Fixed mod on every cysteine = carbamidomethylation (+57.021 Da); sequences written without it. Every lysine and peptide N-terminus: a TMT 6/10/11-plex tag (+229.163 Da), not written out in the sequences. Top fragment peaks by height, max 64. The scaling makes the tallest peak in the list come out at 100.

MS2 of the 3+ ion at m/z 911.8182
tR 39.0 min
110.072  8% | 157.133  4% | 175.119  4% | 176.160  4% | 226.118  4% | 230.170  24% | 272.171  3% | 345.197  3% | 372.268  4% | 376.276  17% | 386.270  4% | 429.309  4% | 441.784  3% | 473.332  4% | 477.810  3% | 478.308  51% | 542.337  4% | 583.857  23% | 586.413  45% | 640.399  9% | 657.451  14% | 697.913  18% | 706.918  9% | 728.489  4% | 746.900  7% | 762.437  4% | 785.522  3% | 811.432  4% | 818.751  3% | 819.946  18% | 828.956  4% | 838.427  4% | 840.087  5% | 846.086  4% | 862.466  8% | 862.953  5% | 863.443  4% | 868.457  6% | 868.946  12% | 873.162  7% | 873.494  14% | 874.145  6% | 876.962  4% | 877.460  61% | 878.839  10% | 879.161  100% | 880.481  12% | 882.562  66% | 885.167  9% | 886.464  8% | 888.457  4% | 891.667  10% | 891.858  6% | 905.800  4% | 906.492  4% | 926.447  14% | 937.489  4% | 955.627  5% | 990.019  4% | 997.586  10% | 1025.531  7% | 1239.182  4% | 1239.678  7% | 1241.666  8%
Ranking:
* RKPDQT[Phospho]LDEDDPGAAPLK, very high, 99%
Modifications: phosphorylation on T6
Error: -1.0 ppm
Share of listed intensity explained: 72%
Bonds covered: 12 of 17
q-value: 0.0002
Taxon: Mus musculus
Measured neutral mass: 2732.433 Da
Assigned peaks:
110.072  8% (?) | 157.133  4% (?) | 175.119  4% (?) | 176.160  4% (?) | 226.118  4% (PGA internal) | 230.170  24% (whole tag) | 272.171  3% (?) | 345.197  3% (?) | 372.268  4% (b2++) | 376.276  17% (y1) | 386.270  4% (b1) | 429.309  4% (?) | 441.784  3% (y7++) | 473.332  4% (?) | 477.810  3% (?) | 478.308  51% (b4++) | 542.337  4% (b5++) | 583.857  23% (b6-H3PO4++) | 586.413  45% (y3) | 640.399  9% (b7-H3PO4++) | 657.451  14% (y4) | 697.913  18% (b8-H3PO4++) | 706.918  9% (?) | 728.489  4% (y5) | 746.900  7% (b8++) | 762.437  4% (b9-H3PO4++) | 785.522  3% (?) | 811.432  4% (b9++) | 818.751  3% (?) | 819.946  18% (b10-H3PO4++) | 828.956  4% (?) | 838.427  4% (?) | 840.087  5% (?) | 846.086  4% (?) | 862.466  8% (?) | 862.953  5% (?) | 863.443  4% (?) | 868.457  6% (?) | 868.946  12% (b10++) | 873.162  7% (?) | 873.494  14% (?) | 874.145  6% (?) | 876.962  4% (?) | 877.460  61% (b11-H3PO4++) | 878.839  10% (?) | 879.161  100% (parent-H3PO4+++) | 880.481  12% (?) | 882.562  66% (y7) | 885.167  9% (?) | 886.464  8% (?) | 888.457  4% (?) | 891.667  10% (?) | 891.858  6% (?) | 905.800  4% (?) | 906.492  4% (?) | 926.447  14% (b11++) | 937.489  4% (?) | 955.627  5% (?) | 990.019  4% (b14-H3PO4++) | 997.586  10% (y8) | 1025.531  7% (b15-H3PO4++) | 1239.182  4% (?) | 1239.678  7% (?) | 1241.666  8% (y10)

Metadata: The analysed material came from Mus musculus. Sample details: material: liver; extract: phosphopeptides (IMAC enrichment). The digestion used trypsin. MS2 spectra: HCD, acquired on Q Exactive Plus.